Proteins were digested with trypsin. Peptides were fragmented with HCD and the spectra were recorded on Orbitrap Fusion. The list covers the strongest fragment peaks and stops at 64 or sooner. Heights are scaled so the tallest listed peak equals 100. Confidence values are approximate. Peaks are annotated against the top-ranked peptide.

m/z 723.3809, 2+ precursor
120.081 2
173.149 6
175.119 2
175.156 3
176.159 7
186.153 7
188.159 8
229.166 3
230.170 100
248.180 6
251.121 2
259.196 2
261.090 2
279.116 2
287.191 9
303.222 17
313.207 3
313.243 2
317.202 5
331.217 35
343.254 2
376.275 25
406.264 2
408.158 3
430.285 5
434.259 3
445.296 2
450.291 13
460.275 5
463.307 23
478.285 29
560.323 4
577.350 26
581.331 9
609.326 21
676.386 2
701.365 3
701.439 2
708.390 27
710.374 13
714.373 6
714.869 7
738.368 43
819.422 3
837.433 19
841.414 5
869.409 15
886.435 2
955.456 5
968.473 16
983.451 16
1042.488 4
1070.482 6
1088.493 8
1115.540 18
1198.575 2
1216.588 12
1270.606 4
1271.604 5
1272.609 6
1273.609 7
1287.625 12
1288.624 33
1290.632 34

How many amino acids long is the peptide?
Residue count: 8.

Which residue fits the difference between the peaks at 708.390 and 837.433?
Subtraction gives 129.043, which matches the residue mass of glutamate (E) (129.043).

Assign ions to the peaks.
376.275 y1 +K(tmt) | 463.307 y2 +S | 577.350 y3 +N | 708.390 y4 +M | 837.433 y5 +E | 968.473 y6 +M | 1115.540 y7 +F | 331.217 b1 +(tmt)-T | 478.285 b2 +F | 609.326 b3 +M | 738.368 b4 +E | 869.409 b5 +M | 983.451 b6 +N | 1070.482 b7 +S | 445.296 y2-18 | 560.323 y3-17 | 819.422 y5-18 | 460.275 b2-18 | 303.222 a1 | 450.291 a2 | 581.331 a3 | 710.374 a4 | 841.414 a5 | 955.456 a6 | 1042.488 a7 | 714.373 p-18^2 | 714.869 p-17^2 | 251.121 internal-FM-28 | 261.090 internal-ME | 279.116 internal-FM | 408.158 internal-FME | 120.081 immonium F | 230.170 tag ion

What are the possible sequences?
1. (tmt)-TFMEMNSK(tmt): very strong

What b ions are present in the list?
b1, b2, b3, b4, b5, b6 and b7.

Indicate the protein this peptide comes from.
Widerborst, isoform H (wdb, A0A6F7R657), residues 593 to 600.

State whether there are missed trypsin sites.
Missed sites: 0.

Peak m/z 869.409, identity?
The peak at m/z 869.409 is the ion b5, which here means the first 5 residues (TFMEM), charge 1+.